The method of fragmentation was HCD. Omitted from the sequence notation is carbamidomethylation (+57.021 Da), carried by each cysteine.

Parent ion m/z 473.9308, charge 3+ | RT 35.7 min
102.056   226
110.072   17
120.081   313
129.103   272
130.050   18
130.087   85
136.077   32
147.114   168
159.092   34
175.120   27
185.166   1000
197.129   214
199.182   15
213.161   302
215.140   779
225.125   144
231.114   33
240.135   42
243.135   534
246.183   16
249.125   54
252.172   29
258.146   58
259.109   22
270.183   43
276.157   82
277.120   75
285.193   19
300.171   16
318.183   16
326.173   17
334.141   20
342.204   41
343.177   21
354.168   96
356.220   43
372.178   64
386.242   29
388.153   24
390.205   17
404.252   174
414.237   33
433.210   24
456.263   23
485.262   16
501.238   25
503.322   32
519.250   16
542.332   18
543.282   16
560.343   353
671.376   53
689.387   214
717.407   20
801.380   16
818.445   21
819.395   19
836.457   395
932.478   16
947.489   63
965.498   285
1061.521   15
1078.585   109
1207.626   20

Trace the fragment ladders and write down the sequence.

Converting the precursor at m/z 473.9308 (3+) to neutral mass gives 1418.771 Da.

y ladder, read from the C-terminal end, beginning with water plus a proton (19.018):
y1 147.114: +128.096 = K
y2 276.157: +129.043 = E
y3 404.252: +128.095 = K
y4 503.322: +99.070 = V
y5 560.343: +57.021 = G
y6 689.387: +129.044 = E
y7 836.457: +147.070 = F
y8 965.498: +129.041 = E
y9 1078.585: +113.087 = L/I
y10 1207.626: +129.041 = E
Remainder from the last y ion to MH+: 212.15 = perhaps L/I + V (order unknown)

b ladder, starting at 1.007 for a proton, read from the N-terminus:
b2 213.161: +212.154 = perhaps L/I + V (order unknown)
b3 342.204: +129.043 = E

Putting the steps together: (212.154 Da)ELEFEGVKEK. This is not a full sequence. Mass does not tell L from I, so L stands for either.

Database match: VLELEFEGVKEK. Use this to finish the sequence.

Gap 212.154 -> VL (212.152)
The whole peptide comes to 1418.766 Da, against 1418.771 measured.

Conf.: 99%
Peak assignments: imm E (102.056) | imm F (120.081) | y1-H2O (129.103) | y1-NH3 (130.087) | y1 (147.114) | a2 (185.166) | b2 (213.161) | int. LE-CO (215.140) | int. LE-H2O (225.125) | int. LE (243.135) | int. EF-CO (249.125) | y2-H2O (258.146) | int. EF-H2O (259.109) | y2 (276.157) | int. EF (277.120) | int. GVK (285.193) | int. FEG (334.141) | b3 (342.204) | int. ELE-H2O (354.168) | int. LEL (356.220) | int. ELE (372.178) | y3-H2O (386.242) | int. LEF (390.205) | y3 (404.252) | int. EGVK (414.237) | int. FEGV (433.210) | int. LELE (485.262) | y4 (503.322) | int. ELEF (519.250) | y5-H2O (542.332) | y5 (560.343) | y6-H2O (671.376) | y6 (689.387) | y7-H2O (818.445) | y7 (836.457) | y8-H2O (947.489) | y8 (965.498) | y9 (1078.585) | y10 (1207.626)